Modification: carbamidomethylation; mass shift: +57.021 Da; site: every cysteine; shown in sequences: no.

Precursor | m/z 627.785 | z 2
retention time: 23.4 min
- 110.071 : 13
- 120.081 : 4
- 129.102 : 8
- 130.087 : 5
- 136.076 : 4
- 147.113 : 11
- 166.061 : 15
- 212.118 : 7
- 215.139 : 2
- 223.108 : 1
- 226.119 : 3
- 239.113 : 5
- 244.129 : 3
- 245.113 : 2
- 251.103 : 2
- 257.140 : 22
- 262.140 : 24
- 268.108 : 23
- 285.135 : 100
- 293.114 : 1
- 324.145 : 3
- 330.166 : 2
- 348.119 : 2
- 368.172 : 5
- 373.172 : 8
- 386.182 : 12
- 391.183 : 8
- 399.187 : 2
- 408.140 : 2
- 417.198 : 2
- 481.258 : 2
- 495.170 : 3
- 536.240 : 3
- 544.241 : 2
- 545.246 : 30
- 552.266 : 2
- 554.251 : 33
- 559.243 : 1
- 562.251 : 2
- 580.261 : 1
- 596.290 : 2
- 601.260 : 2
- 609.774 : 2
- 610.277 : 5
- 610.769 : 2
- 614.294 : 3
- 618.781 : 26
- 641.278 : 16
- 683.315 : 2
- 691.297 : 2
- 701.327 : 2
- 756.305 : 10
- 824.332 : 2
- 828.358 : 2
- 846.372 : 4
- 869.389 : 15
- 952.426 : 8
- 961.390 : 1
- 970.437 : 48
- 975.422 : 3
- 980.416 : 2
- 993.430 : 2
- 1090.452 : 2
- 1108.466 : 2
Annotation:
imm H	110.071
imm F	120.081
y1-H2O	129.102
y1-NH3	130.087
imm Y	136.076
y1	147.113
int TL	215.139
int SY-CO	223.108
int HT	239.113
y2-H2O	244.129
y2-NH3	245.113
int SY	251.103
a2	257.140
y2	262.140
b2	285.135
int YE	293.114
int TLD	330.166
b3-H2O	368.172
y3-H2O	373.172
b3	386.182
y3	391.183
int YED	408.140
int TLDS	417.198
b4-H2O	481.258
int DSYE	495.170
y4-H2O	536.240
y9-H2O++	545.246
y4	554.251
b5	614.294
prec-H2O++	618.781
y5	641.278
b6-H2O	683.315
b6	701.327
y6	756.305
b7-H2O	846.372
y7	869.389
y8-H2O	952.426
y8	970.437
b8-H2O	975.422
b8	993.430
b9-H2O	1090.452
b9	1108.466
Sequence: FHTLDSYEDK 99%
Chemical formula: C56H79N13O20
Monoisotopic mass: 1253.5564 Da
Intensity explained: 85%
Bond coverage: 8 of 9

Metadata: Recorded for this sample: run type: standard. The method of fragmentation was HCD. Origin: chemical peptide synthesis.